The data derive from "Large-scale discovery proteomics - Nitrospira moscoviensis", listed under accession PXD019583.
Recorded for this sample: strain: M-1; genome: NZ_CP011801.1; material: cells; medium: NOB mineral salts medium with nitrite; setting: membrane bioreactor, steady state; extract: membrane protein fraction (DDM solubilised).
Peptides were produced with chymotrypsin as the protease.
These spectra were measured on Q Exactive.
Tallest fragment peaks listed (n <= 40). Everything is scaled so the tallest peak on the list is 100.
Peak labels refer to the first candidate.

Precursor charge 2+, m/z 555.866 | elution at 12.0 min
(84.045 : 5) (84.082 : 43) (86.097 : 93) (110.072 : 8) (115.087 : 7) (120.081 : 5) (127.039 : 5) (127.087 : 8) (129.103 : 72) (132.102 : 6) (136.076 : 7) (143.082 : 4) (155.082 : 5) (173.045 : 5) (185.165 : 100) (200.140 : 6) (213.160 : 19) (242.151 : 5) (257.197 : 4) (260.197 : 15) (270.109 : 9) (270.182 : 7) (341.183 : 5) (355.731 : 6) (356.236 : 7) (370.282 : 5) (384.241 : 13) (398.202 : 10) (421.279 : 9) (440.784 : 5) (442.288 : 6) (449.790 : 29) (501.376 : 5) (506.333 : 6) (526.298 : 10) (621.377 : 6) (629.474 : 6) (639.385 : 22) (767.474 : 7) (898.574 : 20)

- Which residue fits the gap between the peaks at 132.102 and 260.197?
  Gap 128.095: lysine (K), residue mass 128.095.

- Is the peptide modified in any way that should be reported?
  None to report.

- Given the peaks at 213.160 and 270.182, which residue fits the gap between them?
  The interval measures 57.022 and matches glycine (G), residue mass 57.021.

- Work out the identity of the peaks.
  immonium K-NH3	84.082
immonium L/I	86.097
int. GP-CO	127.087
y1	132.102
int. GP	155.082
a2	185.165
b2	213.160
int. KK	257.197
y2	260.197
int. GPD	270.109
b3	270.182
int. PDK	341.183
int. KKI	370.282
int. GPDK	398.202
y7²⁺	421.279
y8-H2O²⁺	440.784
y8²⁺	449.790
y4	501.376
y9²⁺	506.333
y5	629.474
y8	898.574

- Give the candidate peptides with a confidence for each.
  VIGPDKKIKL
Estimated confidence: almost certain, 99%